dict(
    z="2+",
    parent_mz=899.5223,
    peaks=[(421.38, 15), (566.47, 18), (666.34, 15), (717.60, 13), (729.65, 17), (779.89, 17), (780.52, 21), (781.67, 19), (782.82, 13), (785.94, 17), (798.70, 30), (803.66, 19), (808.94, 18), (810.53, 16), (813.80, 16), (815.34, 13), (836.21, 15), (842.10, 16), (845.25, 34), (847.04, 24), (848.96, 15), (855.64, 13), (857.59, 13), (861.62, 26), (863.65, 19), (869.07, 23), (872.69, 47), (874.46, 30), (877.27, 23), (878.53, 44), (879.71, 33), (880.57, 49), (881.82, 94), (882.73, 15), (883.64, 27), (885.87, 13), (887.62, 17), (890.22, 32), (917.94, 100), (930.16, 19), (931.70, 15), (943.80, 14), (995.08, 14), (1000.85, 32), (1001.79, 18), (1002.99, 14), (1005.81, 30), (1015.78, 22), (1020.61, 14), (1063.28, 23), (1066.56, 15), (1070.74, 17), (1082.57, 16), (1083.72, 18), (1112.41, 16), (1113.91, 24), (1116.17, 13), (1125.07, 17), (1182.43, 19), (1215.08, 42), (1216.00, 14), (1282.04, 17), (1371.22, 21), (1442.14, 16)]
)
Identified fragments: 729.65 (y7) | 1000.85 (y10) | 1113.91 (y11) | 1215.08 (y12) | 1371.22 (y14) | 1442.14 (y15) | 813.80 (y17(2+)) | 798.70 (b9) | 1282.04 (b14) | 566.47 (b7-18) | 890.22 (precursor-18(2+)) | 1001.79 (y10 iso1) | 1216.00 (y12 iso1)
Plausible peptides: {"DGPSAGVTLVTALVSLLGK": "very likely, 95%"}
Modified residues: none
Calculated mass: 1797.0248 Da
Precursor mass error: +2.9 ppm
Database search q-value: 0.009
Observed mass: 1797.030 Da
Order not shown by the fragments: D1-G2, P3-S4, G6-V7, V10-A12, L13-V14, S15-K19

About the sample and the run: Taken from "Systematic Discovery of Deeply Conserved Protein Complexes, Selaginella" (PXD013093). The sample was sourced from Selaginella moellendorffii. Sample conditions: run type: fraction series; material: green tissue; extract: native protein extract, size exclusion chromatography; fraction: SEC fraction 20. Enzyme used for proteolysis: trypsin. The mass spectrometer was Orbitrap Fusion Lumos. MS2 resolution: low (0.5 m/z tolerance).